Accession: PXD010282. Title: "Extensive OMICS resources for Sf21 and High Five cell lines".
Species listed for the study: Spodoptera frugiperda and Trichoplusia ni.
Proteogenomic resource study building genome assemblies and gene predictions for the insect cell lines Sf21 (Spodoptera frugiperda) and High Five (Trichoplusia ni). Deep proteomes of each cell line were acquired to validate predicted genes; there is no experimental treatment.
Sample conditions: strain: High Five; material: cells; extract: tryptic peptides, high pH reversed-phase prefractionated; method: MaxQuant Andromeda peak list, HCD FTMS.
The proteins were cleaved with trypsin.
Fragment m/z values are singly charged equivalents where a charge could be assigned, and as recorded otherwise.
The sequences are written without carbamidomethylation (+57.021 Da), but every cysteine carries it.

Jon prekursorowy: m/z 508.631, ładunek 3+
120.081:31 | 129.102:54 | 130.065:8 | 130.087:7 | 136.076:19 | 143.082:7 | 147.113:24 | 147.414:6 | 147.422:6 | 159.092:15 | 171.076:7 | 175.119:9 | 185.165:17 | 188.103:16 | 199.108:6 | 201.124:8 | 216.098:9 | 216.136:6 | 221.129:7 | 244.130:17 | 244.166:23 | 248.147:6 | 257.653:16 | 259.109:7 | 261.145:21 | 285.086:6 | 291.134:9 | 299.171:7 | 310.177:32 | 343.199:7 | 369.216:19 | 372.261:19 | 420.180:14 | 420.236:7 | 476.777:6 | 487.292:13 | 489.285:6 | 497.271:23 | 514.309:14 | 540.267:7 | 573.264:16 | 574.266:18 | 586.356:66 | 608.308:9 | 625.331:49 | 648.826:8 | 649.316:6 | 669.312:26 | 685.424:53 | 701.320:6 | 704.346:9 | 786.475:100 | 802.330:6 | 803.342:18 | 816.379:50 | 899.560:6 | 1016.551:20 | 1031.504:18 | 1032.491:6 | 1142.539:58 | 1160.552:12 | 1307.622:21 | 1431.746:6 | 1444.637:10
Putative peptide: PTLGQQITVVDKPK
Estimated probability: 99%
Modifications: none
Formula: C68H118N18O21
Matched intensity: 44%
Bonds covered: 11 of 13
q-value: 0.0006
Measured neutral mass: 1522.871 Da
Cleavage: one end was not made by the enzyme
Residues the ladder does not order: P1-T2, L3-G4
Ions assigned:
y1	147.113
y2	244.166
y3	372.261
y4	487.292
y5	586.356
y6	685.424
y7	786.475
y8	899.560
y9²⁺	514.309
b2	199.108
b4	369.216
b5	497.271
b6	625.331
y1-H2O	129.102
y1-NH3	130.087
b6-NH3	608.308
internal LGQ	299.171
internal QIT	343.199